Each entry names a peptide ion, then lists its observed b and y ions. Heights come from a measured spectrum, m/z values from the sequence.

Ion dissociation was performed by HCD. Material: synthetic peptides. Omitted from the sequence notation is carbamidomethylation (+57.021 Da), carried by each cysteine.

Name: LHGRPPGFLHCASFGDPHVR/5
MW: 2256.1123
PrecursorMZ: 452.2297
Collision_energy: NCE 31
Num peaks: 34
175.119 9 y1+
206.127 23 y3++
251.150 14 b2+
254.653 100 y4++
274.187 18 y2+
312.167 1 y5++
340.677 1 y6++
358.204 1 b7++
371.542 1 b10+++
411.246 40 y3+
414.212 2 y7++
424.885 4 b11+++
428.196 1 y11+++
431.738 9 b8++
448.565 4 b12+++
464.273 1 b4+
465.891 1 y12+++
477.575 3 b13+++
488.280 4 b9++
493.246 2 y9++
508.299 16 y4+
556.809 6 b10++
573.261 2 y10++
583.947 4 b16+++
616.298 2 b17+++
623.326 2 y5+
636.825 3 b11++
672.343 2 b12++
680.347 4 y6+
715.859 3 b13++
827.416 2 y7+
862.468 6 b8+
914.448 2 y8+
975.552 4 b9+

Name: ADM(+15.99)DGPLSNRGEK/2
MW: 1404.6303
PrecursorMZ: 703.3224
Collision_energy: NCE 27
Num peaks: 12
147.113 16 y1+
334.107 11 b3+
449.134 48 b4+
479.259 55 y9++
506.155 8 b5+
610.290 100 y11++
667.804 16 y12++
690.353 37 y6+
900.490 21 y8+
957.511 67 y9+
1072.538 21 y10+
1259.532 15 b12+

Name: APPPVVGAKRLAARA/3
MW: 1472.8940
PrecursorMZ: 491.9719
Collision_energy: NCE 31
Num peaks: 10
169.097 11 b2+
266.150 2 b3+
388.230 1 y4+
457.288 1 y9++
501.314 1 y5+
506.822 2 y10++
556.357 1 y11++
604.883 24 y12++
653.409 100 y13++
701.936 2 y14++

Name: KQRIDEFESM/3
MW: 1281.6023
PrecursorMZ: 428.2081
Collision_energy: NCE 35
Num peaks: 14
150.058 100 y1+
237.090 15 y2+
257.161 1 b2+
263.677 1 b4++
321.190 6 b5++
385.711 11 b6++
413.262 2 b3+
459.246 15 b7++
523.767 11 b8++
526.346 1 b4+
641.373 6 b5+
770.416 8 b6+
917.484 3 b7+
1046.526 1 b8+

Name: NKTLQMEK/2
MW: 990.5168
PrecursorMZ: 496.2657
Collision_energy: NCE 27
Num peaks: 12
147.113 15 y1+
243.145 22 b2+
276.155 4 y2+
344.193 9 b3+
375.197 3 y6++
407.196 8 y3+
439.244 21 y7++
535.254 9 y4+
585.336 3 b5+
648.339 26 y5+
749.386 100 y6+
845.419 8 b7+

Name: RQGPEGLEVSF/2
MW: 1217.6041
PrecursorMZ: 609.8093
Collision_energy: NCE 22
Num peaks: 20
166.086 20 y1+
253.118 82 y2+
285.167 2 b2+
342.188 1 b3+
352.187 12 y3+
369.698 5 b7++
434.220 28 b8++
481.229 5 y4+
483.754 43 b9++
527.270 60 b10++
568.284 6 b5+
594.313 1 y5+
625.305 2 b6+
651.335 1 y6+
738.389 20 b7+
867.432 68 b8+
877.430 1 y8+
934.452 2 y9+
966.500 100 b9+
1053.532 17 b10+

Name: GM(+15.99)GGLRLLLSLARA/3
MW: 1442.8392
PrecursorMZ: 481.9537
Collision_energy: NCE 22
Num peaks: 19
205.064 14 b2+
259.158 6 y5++
262.086 3 b3+
315.700 6 y6++
317.193 8 y3+
351.192 3 b7++
407.734 14 b8++
430.277 7 y4+
464.276 9 b9++
506.835 2 y9++
507.792 3 b10++
517.309 28 y5+
563.377 3 y10++
591.888 8 y11++
620.398 100 y12++
630.393 19 y6+
701.376 4 b7+
814.460 7 b8+
927.544 2 b9+

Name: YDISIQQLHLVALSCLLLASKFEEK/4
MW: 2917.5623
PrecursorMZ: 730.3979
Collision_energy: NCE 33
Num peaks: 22
147.113 22 y1+
276.155 17 y2+
279.098 100 b2+
392.182 11 b3+
476.261 14 y8++
479.214 7 b4+
532.803 15 y9++
552.266 23 y4+
680.361 16 y5+
691.377 11 b12++
712.876 10 y12++
767.393 49 y6+
838.430 80 y7+
843.137 18 y22+++
854.471 9 y15++
880.831 8 y23+++
927.993 7 b16++
951.515 76 y8+
979.543 25 y17++
1064.599 54 y9+
1177.683 17 y10+
1424.745 12 y12+

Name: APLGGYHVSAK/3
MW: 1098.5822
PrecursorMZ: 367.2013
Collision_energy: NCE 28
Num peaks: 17
147.113 19 y1+
169.097 24 b2+
218.150 6 y2+
271.158 9 y5++
305.182 20 y3+
352.690 5 y6++
381.201 10 y7++
404.250 22 y4+
409.711 100 y8++
441.727 3 b9++
466.253 75 y9++
514.780 10 y10++
541.309 15 y5+
704.373 3 y6+
761.394 13 y7+
818.416 43 y8+
931.500 11 y9+

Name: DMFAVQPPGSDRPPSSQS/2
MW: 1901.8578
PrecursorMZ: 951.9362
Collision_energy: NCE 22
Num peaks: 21
234.108 1 y2+
247.075 4 b2+
394.143 21 b3+
465.180 57 b4+
564.249 56 b5+
602.278 5 y6+
606.286 40 y12++
670.315 7 y13++
692.307 31 b6+
719.850 3 y14++
755.368 2 y15++
758.379 2 y7+
789.360 3 b7+
828.902 4 y16++
873.406 2 y8+
960.438 2 y9+
1017.460 2 y10+
1114.512 8 y11+
1211.565 100 y12+
1301.594 2 b12+
1339.624 12 y13+

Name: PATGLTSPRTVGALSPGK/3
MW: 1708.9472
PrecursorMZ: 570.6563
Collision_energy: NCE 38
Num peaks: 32
147.113 20 y1+
169.097 34 b2+
204.134 32 y2+
270.145 7 b3+
301.187 100 y3+
327.166 4 b4+
388.219 20 y4+
440.250 2 b5+
501.303 1 y5+
541.298 1 b6+
541.304 1 b11++
541.819 2 y11++
569.814 1 b12++
585.336 3 y12++
605.333 3 b13++
629.362 3 y7+
635.859 8 y13++
692.401 3 y14++
720.912 8 y15++
728.430 1 y8+
753.917 1 b16++
771.436 14 y16++
806.954 11 y17++
829.478 1 y9+
985.579 1 y10+
1082.632 4 y11+
1138.621 1 b12+
1169.664 4 y12+
1209.659 3 b13+
1270.711 3 y13+
1322.743 1 b14+
1440.817 1 y15+

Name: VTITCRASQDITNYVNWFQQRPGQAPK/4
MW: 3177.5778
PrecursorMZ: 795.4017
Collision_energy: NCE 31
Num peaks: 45
147.113 13 y1+
201.123 100 b2+
244.166 69 y2+
314.207 3 b3+
315.203 19 y3+
415.255 6 b4+
445.232 3 b8++
505.281 9 y9++
509.261 5 b9++
566.774 49 b10++
578.815 27 y10++
597.336 40 y6+
623.316 4 b11++
645.327 5 y16+++
671.854 30 y11++
673.840 12 b12++
721.364 3 y18+++
728.876 69 y12++
730.862 10 b13++
731.387 12 b6+
753.437 18 y7+
778.410 82 y13++
812.393 7 b14++
859.942 46 y14++
868.774 5 y22+++
881.495 14 y8+
889.456 10 b8+
916.963 48 y15++
922.117 14 y23+++
955.800 38 y24+++
967.487 63 y16++
993.495 49 y25+++
1009.554 21 y9+
1017.515 14 b9+
1024.029 7 y17++
1027.177 22 y26+++
1081.542 10 y18++
1132.542 50 b10+
1156.622 25 y10+
1213.582 5 b20++
1245.626 12 b11+
1342.702 13 y11+
1368.669 5 b23++
1456.744 20 y12+
1460.716 5 b13+

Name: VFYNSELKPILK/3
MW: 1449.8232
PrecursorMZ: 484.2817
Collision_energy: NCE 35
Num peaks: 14
147.113 95 y1+
187.144 14 y3++
247.144 25 b2+
260.197 48 y2+
464.297 24 y8++
470.334 100 y4+
521.319 43 y9++
598.429 25 y5+
602.850 68 y10++
676.385 40 y11++
711.513 27 y6+
840.555 17 y7+
927.587 46 y8+
1041.630 35 y9+

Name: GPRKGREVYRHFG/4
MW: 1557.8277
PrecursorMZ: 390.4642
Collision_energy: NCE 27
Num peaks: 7
223.108 22 y2+
391.225 20 b7++
400.563 27 b10+++
446.250 100 b11+++
501.276 12 y12+++
516.268 3 y4+
600.341 40 b10++